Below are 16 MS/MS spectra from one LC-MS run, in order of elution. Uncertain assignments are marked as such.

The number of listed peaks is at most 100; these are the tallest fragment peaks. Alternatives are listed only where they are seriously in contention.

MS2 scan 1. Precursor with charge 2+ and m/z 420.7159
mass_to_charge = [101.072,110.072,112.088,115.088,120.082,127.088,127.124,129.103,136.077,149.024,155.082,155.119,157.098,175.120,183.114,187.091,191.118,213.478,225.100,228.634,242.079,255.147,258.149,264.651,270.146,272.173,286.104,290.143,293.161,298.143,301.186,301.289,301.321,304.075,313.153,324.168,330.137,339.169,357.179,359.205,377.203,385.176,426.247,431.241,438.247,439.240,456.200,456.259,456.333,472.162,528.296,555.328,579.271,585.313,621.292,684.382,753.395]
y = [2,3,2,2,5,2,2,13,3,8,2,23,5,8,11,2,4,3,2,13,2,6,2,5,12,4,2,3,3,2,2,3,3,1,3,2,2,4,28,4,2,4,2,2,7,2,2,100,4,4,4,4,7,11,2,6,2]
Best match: SD(-18.01)TVPSPR (confidence 0.40) / SDT(-18.01)VPSPR (confidence 0.35) / S(-18.01)DTVPSPR (confidence 0.15)
From protein: Fibronectin (FN1, P02751) | Protein's organism: Homo sapiens
Annotated peaks, taking the likeliest candidate: [(456.259, "y4"), (357.179, "a4"), (228.634, "y4++"), (175.120, "y1"), (438.247, "y4-H2O"), (255.147, "y2-NH3"), (272.173, "y2"), (359.205, "y3"), (555.328, "y5"), (385.176, "b4"), (298.143, "internal-D(-18.01)TV"), (377.203, "y7++"), (286.104, "b3"), (112.088, "imm R-NH3"), (753.395, "y7")]

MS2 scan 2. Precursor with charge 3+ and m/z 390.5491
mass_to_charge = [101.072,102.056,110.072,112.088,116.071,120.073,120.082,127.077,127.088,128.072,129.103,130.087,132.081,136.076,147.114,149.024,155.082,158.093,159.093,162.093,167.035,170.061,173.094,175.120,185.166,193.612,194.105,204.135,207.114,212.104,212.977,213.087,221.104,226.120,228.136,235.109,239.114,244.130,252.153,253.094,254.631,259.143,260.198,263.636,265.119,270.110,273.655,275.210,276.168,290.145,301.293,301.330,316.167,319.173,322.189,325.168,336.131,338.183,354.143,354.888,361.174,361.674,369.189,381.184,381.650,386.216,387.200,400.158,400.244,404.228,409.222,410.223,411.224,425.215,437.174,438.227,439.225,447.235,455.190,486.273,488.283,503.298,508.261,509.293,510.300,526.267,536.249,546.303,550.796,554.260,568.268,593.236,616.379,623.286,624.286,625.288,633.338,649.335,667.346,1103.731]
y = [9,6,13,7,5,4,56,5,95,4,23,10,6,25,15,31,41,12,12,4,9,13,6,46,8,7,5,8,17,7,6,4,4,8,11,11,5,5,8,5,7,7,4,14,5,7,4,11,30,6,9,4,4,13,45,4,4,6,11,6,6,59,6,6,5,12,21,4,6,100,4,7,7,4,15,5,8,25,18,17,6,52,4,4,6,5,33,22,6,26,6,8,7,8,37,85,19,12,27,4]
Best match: TDHTVLVQTR (confidence 0.99)
Error: +4.6 ppm | From protein: Fibronectin (FN1, P02751) | Protein's organism: Homo sapiens
Annotated peaks: [(404.228, "y3"), (503.298, "y4"), (175.120, "y1"), (536.249, "b5-H2O"), (276.168, "y2"), (667.346, "b6"), (554.260, "b5"), (387.200, "y3-NH3"), (455.190, "b4"), (486.273, "y4-NH3"), (110.072, "imm H"), (158.093, "y1-NH3"), (649.335, "b6-H2O"), (386.216, "y3-H2O"), (354.143, "b3"), (101.072, "imm Q"), (439.225, "b8-NH3++"), (252.153, "y4++"), (112.088, "imm R-NH3"), (616.379, "y5"), (259.143, "y2-NH3"), (193.612, "y3-H2O++"), (400.244, "y7-NH3++"), (338.183, "internal-HTV"), (526.267, "a5"), (194.105, "y3-NH3++"), (325.168, "b6-H2O++"), (336.131, "b3-H2O")]

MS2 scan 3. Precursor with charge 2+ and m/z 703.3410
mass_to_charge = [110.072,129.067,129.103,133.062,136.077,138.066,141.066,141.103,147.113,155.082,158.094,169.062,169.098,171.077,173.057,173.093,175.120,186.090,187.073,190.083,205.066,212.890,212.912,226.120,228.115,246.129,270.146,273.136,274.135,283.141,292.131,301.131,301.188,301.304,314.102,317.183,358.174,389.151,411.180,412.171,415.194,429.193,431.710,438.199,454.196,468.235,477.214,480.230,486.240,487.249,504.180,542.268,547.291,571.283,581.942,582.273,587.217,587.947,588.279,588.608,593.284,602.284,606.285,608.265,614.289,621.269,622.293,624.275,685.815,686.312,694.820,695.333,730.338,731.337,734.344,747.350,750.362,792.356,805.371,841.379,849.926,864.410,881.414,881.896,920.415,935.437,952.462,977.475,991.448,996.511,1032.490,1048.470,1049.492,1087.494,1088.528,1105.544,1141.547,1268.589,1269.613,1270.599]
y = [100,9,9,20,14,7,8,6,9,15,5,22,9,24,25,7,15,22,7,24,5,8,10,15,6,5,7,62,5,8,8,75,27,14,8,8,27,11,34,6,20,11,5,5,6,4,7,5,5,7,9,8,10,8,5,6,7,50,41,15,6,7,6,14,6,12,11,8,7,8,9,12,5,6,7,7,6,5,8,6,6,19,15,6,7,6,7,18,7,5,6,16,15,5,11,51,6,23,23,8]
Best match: HYQINQQW(+3.99)ER (confidence 0.85)
Error: +9.9 ppm | From protein: Fibronectin (FN1, P02751) | Protein's organism: Homo sapiens
Annotated peaks: [(110.072, "imm H"), (301.131, "b2"), (273.136, "a2"), (1105.544, "y8"), (411.180, "b3-H2O"), (1268.589, "y9"), (864.410, "y6"), (977.475, "y7"), (175.120, "y1"), (136.077, "imm Y"), (622.293, "y4"), (1088.528, "y8-NH3"), (429.193, "b3"), (694.820, "parent-NH3++"), (542.268, "b4"), (477.214, "y3-NH3"), (750.362, "y5"), (480.230, "y7-H2O++"), (158.094, "y1-NH3")]

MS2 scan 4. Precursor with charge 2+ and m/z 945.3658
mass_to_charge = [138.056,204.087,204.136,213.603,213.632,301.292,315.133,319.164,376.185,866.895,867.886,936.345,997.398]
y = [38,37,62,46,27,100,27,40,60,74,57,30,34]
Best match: QGEN(+0.98)GQM(+15.99)MSC(+57.02)TC(+57.02)LGN(+0.98)GK (confidence 0.40) / QGEN(+0.98)GQMM(+15.99)SC(+57.02)TC(+57.02)LGN(+0.98)GK (confidence 0.40)
Annotated peaks, taking the likeliest candidate: [(204.136, "y2"), (376.185, "y4"), (319.164, "y3"), (315.133, "b3")]

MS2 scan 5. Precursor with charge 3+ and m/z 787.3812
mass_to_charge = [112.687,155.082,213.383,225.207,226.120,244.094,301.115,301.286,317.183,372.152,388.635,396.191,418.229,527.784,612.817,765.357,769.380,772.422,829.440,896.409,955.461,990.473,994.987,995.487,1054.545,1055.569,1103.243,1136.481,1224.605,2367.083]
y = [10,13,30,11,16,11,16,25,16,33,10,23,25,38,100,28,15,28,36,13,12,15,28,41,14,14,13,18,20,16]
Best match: GDAGAP(+15.99)GPQGPSGAP(+15.99)GPQGPTGVTGP(+15.99)K (confidence 0.30)
Annotated peaks: [(612.817, "y13++"), (995.487, "y22++ isotope"), (527.784, "y11++"), (829.440, "y9"), (372.152, "b5"), (994.987, "y22++"), (772.422, "y8"), (418.229, "y4"), (396.191, "internal-P(+15.99)GPQ"), (1224.605, "y13"), (1136.481, "b14"), (301.115, "b4"), (317.183, "y3"), (226.120, "internal-PQ"), (1054.545, "y11"), (155.082, "internal-GP"), (244.094, "b3")]

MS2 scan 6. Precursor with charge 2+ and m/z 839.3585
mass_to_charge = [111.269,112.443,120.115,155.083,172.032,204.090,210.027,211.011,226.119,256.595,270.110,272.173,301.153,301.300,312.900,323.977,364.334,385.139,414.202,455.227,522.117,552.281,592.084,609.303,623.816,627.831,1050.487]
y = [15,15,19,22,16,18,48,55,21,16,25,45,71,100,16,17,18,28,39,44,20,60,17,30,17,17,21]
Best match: GEPGDDGPSGAEGPPGPQG (confidence 0.90)
Error: +6.6 ppm | From protein: Collagen alpha-1(II) chain (COL2A1, P02458) | Protein's organism: Homo sapiens
Annotated peaks: [(301.153, "y3"), (552.281, "y6"), (455.227, "y5"), (609.303, "y7"), (385.139, "internal-PGDD"), (270.110, "internal-PGD"), (1050.487, "y12")]

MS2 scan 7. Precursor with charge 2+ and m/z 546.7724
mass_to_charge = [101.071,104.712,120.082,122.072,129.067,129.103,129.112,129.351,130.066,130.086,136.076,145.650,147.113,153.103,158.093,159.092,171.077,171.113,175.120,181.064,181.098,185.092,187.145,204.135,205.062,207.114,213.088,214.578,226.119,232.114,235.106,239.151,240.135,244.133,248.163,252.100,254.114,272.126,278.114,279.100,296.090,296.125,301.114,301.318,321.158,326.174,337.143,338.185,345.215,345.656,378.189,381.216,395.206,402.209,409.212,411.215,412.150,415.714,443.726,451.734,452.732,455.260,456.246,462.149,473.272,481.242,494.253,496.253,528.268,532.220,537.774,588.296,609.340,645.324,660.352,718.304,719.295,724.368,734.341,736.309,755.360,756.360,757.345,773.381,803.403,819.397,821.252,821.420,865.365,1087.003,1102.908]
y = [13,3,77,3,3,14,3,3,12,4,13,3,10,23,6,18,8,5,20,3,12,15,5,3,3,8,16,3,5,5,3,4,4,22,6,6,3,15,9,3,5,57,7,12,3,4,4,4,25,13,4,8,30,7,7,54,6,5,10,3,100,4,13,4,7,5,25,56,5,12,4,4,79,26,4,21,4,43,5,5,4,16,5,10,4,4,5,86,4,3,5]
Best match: STT(-18.01)PDITGYR (confidence 0.70) / S(-18.01)TTPDITGYR (confidence 0.10) / ST(-18.01)TPDITGYR (confidence 0.10)
From protein: Fibronectin (FN1, P02751) | Protein's organism: Homo sapiens
Annotated peaks, taking the likeliest candidate: [(452.732, "y8++"), (821.420, "y7"), (609.340, "y5"), (296.125, "internal-T(-18.01)PD"), (496.253, "y4"), (411.215, "y7++"), (724.368, "y6"), (395.206, "y3"), (494.253, "y9-H2O++"), (153.103, "internal-T(-18.01)P-CO"), (244.133, "a3"), (175.120, "y1"), (213.088, "internal-PD"), (185.092, "internal-TT(-18.01)"), (272.126, "b3"), (136.076, "imm Y"), (181.098, "internal-T(-18.01)P"), (443.726, "y8-H2O++"), (278.114, "internal-T(-18.01)PD-H2O"), (171.077, "b2-H2O"), (402.209, "y7-H2O++"), (409.212, "internal-T(-18.01)PDI"), (158.093, "y1-NH3"), (755.360, "b8"), (338.185, "y2"), (803.403, "y7-H2O"), (537.774, "parent-H2O++"), (326.174, "internal-PDI"), (321.158, "y2-NH3"), (254.114, "b3-H2O")]

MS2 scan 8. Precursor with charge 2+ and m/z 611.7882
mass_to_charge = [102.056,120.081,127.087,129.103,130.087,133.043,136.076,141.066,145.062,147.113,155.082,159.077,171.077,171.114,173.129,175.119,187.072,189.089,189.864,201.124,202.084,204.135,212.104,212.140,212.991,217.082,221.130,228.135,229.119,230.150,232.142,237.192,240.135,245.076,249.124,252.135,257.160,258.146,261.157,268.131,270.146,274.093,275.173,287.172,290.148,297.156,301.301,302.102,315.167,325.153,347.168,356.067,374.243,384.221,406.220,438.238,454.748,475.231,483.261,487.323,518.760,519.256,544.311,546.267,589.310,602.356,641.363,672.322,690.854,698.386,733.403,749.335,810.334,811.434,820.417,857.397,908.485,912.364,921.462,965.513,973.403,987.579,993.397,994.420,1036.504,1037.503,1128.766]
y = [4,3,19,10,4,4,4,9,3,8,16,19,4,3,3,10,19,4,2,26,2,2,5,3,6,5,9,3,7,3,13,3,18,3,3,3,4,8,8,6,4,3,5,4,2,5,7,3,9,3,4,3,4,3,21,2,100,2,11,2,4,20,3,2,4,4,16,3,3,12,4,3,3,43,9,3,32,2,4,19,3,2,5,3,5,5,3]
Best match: GEDTSMN(+0.98)LVQK (confidence 0.90)
Error: +5.8 ppm | From protein: Stromelysin-1 (MMP3, P08254) | Protein's organism: Homo sapiens
Annotated peaks: [(187.072, "b2"), (159.077, "a2"), (129.103, "y1-H2O"), (820.417, "y7"), (258.146, "y2-NH3"), (147.113, "y1"), (1037.503, "y9 isotope"), (275.173, "y2"), (1036.504, "y9"), (130.087, "y1-NH3"), (602.356, "y5"), (257.160, "y2-H2O"), (374.243, "y3"), (102.056, "imm E"), (733.403, "y6"), (921.462, "y8"), (518.760, "y9++"), (302.102, "b3"), (487.323, "y4")]

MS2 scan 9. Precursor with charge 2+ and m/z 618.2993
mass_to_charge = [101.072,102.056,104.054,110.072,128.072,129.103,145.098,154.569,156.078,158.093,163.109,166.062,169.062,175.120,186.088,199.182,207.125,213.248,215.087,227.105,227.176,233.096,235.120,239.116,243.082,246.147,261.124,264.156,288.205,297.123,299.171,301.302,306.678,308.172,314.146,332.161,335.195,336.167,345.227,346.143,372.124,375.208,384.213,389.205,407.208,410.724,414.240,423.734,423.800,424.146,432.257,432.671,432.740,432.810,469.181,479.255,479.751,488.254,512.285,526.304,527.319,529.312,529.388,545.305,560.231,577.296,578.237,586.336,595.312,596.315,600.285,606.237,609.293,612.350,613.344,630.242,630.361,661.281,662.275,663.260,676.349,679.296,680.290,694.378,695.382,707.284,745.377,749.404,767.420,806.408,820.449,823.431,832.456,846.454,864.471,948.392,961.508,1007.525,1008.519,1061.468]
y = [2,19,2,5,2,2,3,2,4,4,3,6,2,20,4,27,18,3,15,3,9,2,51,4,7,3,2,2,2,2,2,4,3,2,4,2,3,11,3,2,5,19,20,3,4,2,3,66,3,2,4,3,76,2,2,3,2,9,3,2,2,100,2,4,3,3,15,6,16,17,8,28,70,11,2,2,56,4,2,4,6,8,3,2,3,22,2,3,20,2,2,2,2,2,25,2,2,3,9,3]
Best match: C(+39.99)VEPHTPSGLR (confidence 0.75)
Annotated peaks: [(529.312, "y5"), (432.740, "y8++"), (609.293, "parent-H2O++"), (423.734, "y8-H2O++"), (630.361, "y6"), (235.120, "internal-PH"), (606.237, "b5"), (864.471, "y8"), (707.284, "b6"), (767.420, "y7"), (384.213, "y7++"), (175.120, "y1"), (102.056, "imm E"), (375.208, "y7-H2O++"), (207.125, "internal-PH-CO"), (215.087, "a2"), (612.350, "y6-H2O"), (336.167, "internal-PHT"), (488.254, "y9-H2O++"), (243.082, "b2"), (110.072, "imm H"), (372.124, "b3"), (158.093, "y1-NH3"), (432.257, "y4"), (239.116, "internal-HT"), (306.678, "y6-H2O++"), (227.105, "internal-EP"), (345.227, "y3"), (1061.468, "b10"), (512.285, "y5-NH3"), (749.404, "y7-H2O"), (288.205, "y2"), (469.181, "b4"), (948.392, "b9")]

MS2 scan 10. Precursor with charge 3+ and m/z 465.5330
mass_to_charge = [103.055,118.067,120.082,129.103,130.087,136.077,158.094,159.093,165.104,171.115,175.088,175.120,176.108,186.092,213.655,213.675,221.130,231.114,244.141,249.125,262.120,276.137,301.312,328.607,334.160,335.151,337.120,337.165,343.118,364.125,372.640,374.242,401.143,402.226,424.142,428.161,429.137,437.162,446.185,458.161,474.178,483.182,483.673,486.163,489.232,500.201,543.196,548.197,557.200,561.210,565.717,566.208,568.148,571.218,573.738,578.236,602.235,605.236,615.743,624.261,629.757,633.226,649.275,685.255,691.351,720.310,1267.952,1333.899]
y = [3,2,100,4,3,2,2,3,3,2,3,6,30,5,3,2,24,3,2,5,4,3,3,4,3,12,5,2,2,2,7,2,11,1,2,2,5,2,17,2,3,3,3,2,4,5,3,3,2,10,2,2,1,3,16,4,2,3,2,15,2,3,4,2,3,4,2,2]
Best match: FTFQEAANEC(+57.02)R and a sodium ion in place of a proton (+21.982 Da), position not fixed by the fragments (confidence 0.90)
From protein: Aggrecan core protein (ACAN, P16112) | Protein's organism: Homo sapiens
Annotated peaks: [(120.082, "imm F"), (221.130, "a2"), (446.185, "y3-H2O"), (573.738, "y9++"), (624.261, "y10++"), (335.151, "y2"), (561.210, "y4-NH3"), (175.120, "y1"), (249.125, "b2"), (500.201, "y8++"), (578.236, "y4"), (720.310, "y6"), (649.275, "y5"), (276.137, "internal-FQ"), (231.114, "b2-H2O"), (158.094, "y1-NH3"), (615.743, "y10-NH3++")]

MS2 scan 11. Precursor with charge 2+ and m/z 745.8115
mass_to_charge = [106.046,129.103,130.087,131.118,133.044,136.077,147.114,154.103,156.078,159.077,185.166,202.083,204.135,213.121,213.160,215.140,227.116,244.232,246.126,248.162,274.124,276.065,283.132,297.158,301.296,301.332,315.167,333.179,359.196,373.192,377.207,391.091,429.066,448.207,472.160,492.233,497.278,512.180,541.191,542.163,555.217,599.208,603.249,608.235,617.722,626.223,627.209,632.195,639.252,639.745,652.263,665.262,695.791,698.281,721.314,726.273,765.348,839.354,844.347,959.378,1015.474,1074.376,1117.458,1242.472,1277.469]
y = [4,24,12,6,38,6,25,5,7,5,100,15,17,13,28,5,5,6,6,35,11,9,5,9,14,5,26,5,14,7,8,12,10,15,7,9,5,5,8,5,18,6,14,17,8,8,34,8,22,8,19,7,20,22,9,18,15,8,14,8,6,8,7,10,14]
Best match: VLC(+57.02)DDVIC(+57.02)DETK and an aluminium ion in place of three protons (+23.958 Da), position not fixed by the fragments (confidence 0.90)
From protein: Collagen alpha-1(I) chain (COL1A1, P02452) | Protein's organism: Homo sapiens
Annotated peaks: [(185.166, "a2"), (133.044, "imm C(cam)"), (248.162, "y2"), (627.209, "b5"), (213.160, "b2"), (147.114, "y1"), (129.103, "y1-H2O"), (698.281, "a6"), (652.263, "y5"), (726.273, "b6"), (765.348, "y6"), (359.196, "y3-H2O"), (130.087, "y1-NH3"), (492.233, "y4"), (839.354, "b7"), (377.207, "y3"), (373.192, "b3"), (599.208, "a5"), (512.180, "b4")]

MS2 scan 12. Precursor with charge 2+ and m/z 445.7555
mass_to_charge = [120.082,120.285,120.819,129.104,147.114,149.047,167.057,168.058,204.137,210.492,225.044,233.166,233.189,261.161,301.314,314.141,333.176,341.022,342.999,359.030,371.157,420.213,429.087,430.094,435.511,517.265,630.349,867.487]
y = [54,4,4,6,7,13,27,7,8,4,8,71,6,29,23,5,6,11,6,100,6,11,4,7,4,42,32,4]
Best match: FILPSEGK (confidence 0.99)
Error: +6.2 ppm | From protein: Plasma serine protease inhibitor (SERPINA5, P05154) | Protein's organism: Homo sapiens
Annotated peaks: [(233.166, "a2"), (120.082, "imm F"), (517.265, "y5"), (630.349, "y6"), (261.161, "b2"), (420.213, "y4"), (204.137, "y2"), (147.114, "y1"), (333.176, "y3"), (129.104, "y1-H2O"), (371.157, "internal-PSEG")]

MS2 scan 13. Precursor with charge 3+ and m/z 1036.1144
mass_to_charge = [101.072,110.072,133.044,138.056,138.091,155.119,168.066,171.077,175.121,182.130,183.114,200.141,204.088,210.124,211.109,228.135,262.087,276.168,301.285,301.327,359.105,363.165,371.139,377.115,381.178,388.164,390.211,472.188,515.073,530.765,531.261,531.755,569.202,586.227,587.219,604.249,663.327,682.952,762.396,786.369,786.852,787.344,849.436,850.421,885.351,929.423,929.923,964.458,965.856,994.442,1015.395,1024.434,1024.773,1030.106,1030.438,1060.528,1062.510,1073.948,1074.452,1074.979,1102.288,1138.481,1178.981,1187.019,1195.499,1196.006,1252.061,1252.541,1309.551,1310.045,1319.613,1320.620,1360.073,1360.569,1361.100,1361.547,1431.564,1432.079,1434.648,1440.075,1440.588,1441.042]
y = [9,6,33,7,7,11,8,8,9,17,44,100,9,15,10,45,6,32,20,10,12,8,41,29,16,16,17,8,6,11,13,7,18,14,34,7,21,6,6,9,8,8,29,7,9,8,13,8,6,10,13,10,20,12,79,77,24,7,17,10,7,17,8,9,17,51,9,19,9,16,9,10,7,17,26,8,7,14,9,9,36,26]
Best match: QVC(+57.02)TDINEC(+57.02)ETGQHN(+0.98)C(+57.02)VPNSVC(+57.02)INTR (confidence 0.95)
Error: +6.6 ppm | From protein: Cartilage oligomeric matrix protein (COMP, P49747) | Protein's organism: Homo sapiens
Annotated peaks: [(200.141, "a2"), (1030.438, "parent-NH3+++"), (1060.528, "y9"), (228.135, "b2"), (371.139, "b3-NH3"), (587.219, "b5-NH3"), (133.044, "imm C(cam)"), (276.168, "y2"), (377.115, "internal-C(+57.02)TD"), (849.436, "y7"), (663.327, "y5"), (1138.481, "y19++"), (390.211, "y3"), (1074.452, "y18++ isotope"), (1360.569, "y23++ isotope"), (1195.499, "y20++"), (1310.045, "y22++ isotope"), (388.164, "b3"), (210.124, "b2-H2O"), (586.227, "b5-H2O"), (929.923, "y16++ isotope"), (1015.395, "b17-NH3++"), (359.105, "internal-C(+57.02)TD-H2O"), (1030.106, "parent-H2O+++"), (530.765, "y9++"), (211.109, "b2-NH3"), (1320.620, "y11 isotope"), (1319.613, "y11"), (1440.075, "y24++"), (1252.061, "y21++"), (1434.648, "y12"), (885.351, "b15-H2O++"), (786.369, "y13++"), (1309.551, "y22++"), (101.072, "a1"), (175.121, "y1"), (929.423, "y16++"), (472.188, "b4-NH3"), (1360.073, "y23++"), (604.249, "b5"), (1073.948, "y18++"), (1431.564, "y24-NH3++"), (965.856, "b16-NH3++"), (762.396, "y6"), (262.087, "internal-C(+57.02)T"), (110.072, "imm H")]

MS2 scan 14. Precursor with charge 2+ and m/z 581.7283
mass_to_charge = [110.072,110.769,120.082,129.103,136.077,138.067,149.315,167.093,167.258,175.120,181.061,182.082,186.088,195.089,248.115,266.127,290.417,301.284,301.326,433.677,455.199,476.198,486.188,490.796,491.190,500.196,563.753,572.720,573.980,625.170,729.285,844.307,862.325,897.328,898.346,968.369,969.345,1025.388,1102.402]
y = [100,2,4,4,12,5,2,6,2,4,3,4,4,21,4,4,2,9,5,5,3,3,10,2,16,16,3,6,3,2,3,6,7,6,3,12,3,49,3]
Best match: HGASVNYDDY with a sodium ion in place of a proton (+21.982 Da) (unlocalised) (confidence 0.90)
From protein: Augurin (ECRG4, Q9H1Z8) | Protein's organism: Homo sapiens
Annotated peaks: [(110.072, "imm H"), (1025.388, "y9"), (195.089, "b2"), (491.190, "b9++"), (968.369, "y8"), (136.077, "imm Y"), (572.720, "parent-H2O++"), (167.093, "a2"), (897.328, "y7"), (433.677, "b8++"), (182.082, "y1"), (248.115, "b3-H2O"), (266.127, "b3")]

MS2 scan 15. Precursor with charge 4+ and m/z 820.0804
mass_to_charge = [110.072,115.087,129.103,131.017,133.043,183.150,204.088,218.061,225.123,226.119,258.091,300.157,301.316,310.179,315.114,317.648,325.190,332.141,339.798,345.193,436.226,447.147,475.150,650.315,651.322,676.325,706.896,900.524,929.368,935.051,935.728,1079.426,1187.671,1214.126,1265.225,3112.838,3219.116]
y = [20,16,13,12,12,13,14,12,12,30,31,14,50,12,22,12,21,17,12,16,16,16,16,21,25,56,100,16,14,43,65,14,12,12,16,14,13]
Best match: C(+57.02)GPC(+57.02)PAGFTGN(+0.98)GSHC(+57.02)TDVNEC(+57.02)NAHPC(+57.02)FPR (confidence 0.55)
Annotated peaks: [(676.325, "y5"), (935.051, "y25+++"), (226.119, "internal-PAG"), (315.114, "b3"), (110.072, "imm H"), (447.147, "a4"), (475.150, "b4"), (1079.426, "y18++"), (133.043, "a1"), (218.061, "b2")]

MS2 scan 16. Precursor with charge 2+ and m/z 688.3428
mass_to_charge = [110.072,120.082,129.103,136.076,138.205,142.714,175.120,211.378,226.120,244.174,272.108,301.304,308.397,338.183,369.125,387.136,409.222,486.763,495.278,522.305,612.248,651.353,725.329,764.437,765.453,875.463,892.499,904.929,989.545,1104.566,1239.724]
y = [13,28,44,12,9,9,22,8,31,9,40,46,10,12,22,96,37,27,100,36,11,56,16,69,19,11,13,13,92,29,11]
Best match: C(+39.99)KDPQLEIAYR (confidence 0.75)
Annotated peaks: [(495.278, "y8++"), (387.136, "b3"), (989.545, "y8"), (764.437, "y6"), (651.353, "y5"), (272.108, "b2"), (409.222, "y3"), (522.305, "y4"), (226.120, "internal-PQ"), (1104.566, "y9"), (486.763, "y8-NH3++"), (369.125, "b3-H2O"), (175.120, "y1"), (725.329, "b6"), (892.499, "y7"), (136.076, "imm Y"), (338.183, "y2"), (612.248, "b5"), (875.463, "y7-NH3")]

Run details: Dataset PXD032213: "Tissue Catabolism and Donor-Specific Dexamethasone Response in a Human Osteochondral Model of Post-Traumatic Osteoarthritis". The sample analysed here came from Homo sapiens. Pooled culture medium (50 µL) and cartilage tissue digested with trypsin; nanoLC (EASY-nLC 1000, PepMap C18 25 cm) coupled to Q Exactive HF-X, DDA, label-free top-3 peptide quantification in Proteome Discoverer. Sample details: material: explant culture medium; clinical group: normal (Collins grade 0-1); treatment: no treatment; time: pooled medium days 3-21; medium: low-glucose phenol red-free DMEM. Cleavage enzyme: trypsin. How were the spectra acquired? On Q Exactive HF-X, using HCD.